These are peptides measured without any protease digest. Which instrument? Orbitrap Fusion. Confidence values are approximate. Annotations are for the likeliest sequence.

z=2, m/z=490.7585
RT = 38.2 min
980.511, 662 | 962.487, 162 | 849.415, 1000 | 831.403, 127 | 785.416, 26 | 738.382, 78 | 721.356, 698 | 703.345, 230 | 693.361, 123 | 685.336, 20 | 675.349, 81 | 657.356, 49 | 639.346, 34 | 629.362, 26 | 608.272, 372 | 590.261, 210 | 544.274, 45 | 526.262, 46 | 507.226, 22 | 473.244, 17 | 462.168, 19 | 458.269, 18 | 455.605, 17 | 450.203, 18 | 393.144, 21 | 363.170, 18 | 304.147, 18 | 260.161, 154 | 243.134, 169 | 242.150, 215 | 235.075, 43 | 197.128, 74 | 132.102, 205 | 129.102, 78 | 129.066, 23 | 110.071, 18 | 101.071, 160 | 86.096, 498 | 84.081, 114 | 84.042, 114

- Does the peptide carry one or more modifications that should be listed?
  Yes, as follows: oxidation on M3.

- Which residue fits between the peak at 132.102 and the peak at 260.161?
  The gap amounts to 128.059; the matching residue is glutamine (Q) at residue mass 128.059.

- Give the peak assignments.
  y1 = 132.102, y2 = 260.161, b3 = 363.170, b4 = 450.203, b5 = 507.226, b6 = 608.272, b7 = 721.356, b8 = 849.415, y2-18 = 242.150, y2-17 = 243.134, b6-64 = 544.274, b6-18 = 590.261, b7-64 = 657.356, b7-18 = 703.345, b8-64 = 785.416, b8-18 = 831.403, a7 = 693.361, prec = 980.511, internal SM[Oxidation] = 235.075, internal M[Oxidation]SGT = 393.144, imm(K-17) = 84.081, imm(L/I) = 86.096, imm(Q) = 101.071

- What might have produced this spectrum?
  KSM[Oxidation]SGTIQL
Est. probability: 0.99

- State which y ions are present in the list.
  y1 and y2.

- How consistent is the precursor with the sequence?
  Since the calculated m/z is 490.7577, the error works out to +1.6 ppm.